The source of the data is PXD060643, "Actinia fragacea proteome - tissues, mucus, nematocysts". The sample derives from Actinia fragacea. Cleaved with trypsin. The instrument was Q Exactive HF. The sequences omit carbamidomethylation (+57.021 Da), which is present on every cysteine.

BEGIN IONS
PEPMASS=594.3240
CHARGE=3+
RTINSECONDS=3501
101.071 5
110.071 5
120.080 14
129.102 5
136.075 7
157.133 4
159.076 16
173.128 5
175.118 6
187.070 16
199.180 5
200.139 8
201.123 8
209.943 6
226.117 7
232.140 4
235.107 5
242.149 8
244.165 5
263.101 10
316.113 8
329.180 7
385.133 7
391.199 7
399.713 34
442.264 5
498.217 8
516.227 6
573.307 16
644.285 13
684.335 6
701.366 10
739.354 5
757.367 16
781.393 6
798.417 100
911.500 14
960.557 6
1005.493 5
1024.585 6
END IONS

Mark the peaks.
y1 +R at 175.118, y2 +G at 232.140, y5 +NQV at 573.307, y6 +Q at 701.366, y7 +P at 798.417, y7 2+ at 399.713, y8 +I at 911.500, y9 +I at 1024.585, b2 +DA at 187.070, b3 +E at 316.113, b5 +SL at 516.227, b6 +Q at 644.285, b7 +I at 757.367, y6-NH3 at 684.335, y7-NH3 at 781.393, y7-NH3 2+ at 391.199, b4-H2O at 385.133, b5-H2O at 498.217, b7-H2O at 739.354, a2 at 159.076, int(SL-CO) at 173.128, int(SL) at 201.123, int(PQ) at 226.117, int(LQ) at 242.149, int(SLQ) at 329.180, int(SLQI) at 442.264, imm. Q at 101.071

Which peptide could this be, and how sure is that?
DAESLQIIIPQNQVGR - 99%

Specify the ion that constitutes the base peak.
The ion observed at m/z 798.417 is y7. It represents the last 7 residues (PQNQVGR), charge 1+.

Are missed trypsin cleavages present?
The peptide contains none.